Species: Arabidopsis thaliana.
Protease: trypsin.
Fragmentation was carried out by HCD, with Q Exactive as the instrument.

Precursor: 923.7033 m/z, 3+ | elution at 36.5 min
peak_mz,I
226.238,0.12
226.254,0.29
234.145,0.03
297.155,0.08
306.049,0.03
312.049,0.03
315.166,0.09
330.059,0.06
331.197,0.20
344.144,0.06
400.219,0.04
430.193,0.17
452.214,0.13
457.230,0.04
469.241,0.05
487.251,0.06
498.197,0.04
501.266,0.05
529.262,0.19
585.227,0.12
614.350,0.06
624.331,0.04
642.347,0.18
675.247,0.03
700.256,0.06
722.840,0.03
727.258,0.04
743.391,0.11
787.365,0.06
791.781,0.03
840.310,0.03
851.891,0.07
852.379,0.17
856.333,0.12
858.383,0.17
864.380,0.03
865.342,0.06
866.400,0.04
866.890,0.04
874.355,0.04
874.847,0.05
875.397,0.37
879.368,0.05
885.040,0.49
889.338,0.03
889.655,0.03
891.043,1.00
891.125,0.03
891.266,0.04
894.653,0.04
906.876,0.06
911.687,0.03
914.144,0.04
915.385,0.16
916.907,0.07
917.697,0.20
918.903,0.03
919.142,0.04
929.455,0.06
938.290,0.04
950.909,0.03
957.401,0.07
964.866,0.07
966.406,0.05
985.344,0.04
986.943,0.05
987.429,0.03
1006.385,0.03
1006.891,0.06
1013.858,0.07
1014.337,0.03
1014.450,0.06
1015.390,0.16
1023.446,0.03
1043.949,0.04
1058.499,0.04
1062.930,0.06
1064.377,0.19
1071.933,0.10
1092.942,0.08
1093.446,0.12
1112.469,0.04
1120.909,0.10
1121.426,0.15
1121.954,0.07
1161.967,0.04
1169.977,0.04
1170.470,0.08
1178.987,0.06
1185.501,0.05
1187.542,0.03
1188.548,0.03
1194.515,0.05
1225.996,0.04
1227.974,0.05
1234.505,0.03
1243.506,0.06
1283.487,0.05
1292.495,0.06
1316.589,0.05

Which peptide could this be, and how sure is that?
GKEDVITGEEEEKEEES(ph)ADSS(ph)PSK, probability 95%

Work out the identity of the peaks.
mz,ion
891.04,precursor-H3PO4+++
331.20,y3
917.70,precursor-H2O+++
529.26,b5
1064.38,y18++
642.35,b6
430.19,b4
1015.39,y18-H3PO4++
1093.45,b19++ M+1
585.23,y5
743.39,b7
1120.91,y19++
1071.93,y19-H3PO4++
315.17,b3
297.16,b3-H2O
1092.94,b19++
1170.47,y20++
851.89,b15++
964.87,y17-H3PO4++
1013.86,y17++
1243.51,y22-H3PO4++
1292.50,y22++
344.14,int EDV
787.37,b14++
700.26,y6
614.35,a6
929.46,b9
1178.99,y21-H3PO4++
487.25,y5-H3PO4
1227.97,y21++
501.27,a5
1316.59,b12
1283.49,y22-H2O++
938.29,y8
1043.95,b19-H3PO4++
1058.50,b10
457.23,int EDVI
498.20,y4
400.22,y4-H3PO4
624.33,b6-H2O
985.34,y16++
727.26,y12++
1188.55,b11 M+1
1187.54,b11
840.31,y8-H3PO4
234.15,y2
791.78,y13++
722.84,b13++
950.91,b17-H3PO4++

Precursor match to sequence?
The calculated m/z equals 923.7019; accordingly, the error equals +1.5 ppm.

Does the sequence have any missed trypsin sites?
2, located after K2 and K13.

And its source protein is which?
(thale cress) hypothetical protein (AT9943_LOCUS2294, A0A7G2DYD9), residues 55 to 78; it is shared, with other genes numbering 1.

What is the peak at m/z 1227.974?
The ion observed at m/z 1227.974 is y21++. It represents the last 21 residues (DVITGEEEEKEEESADSSPSK), charge 2+.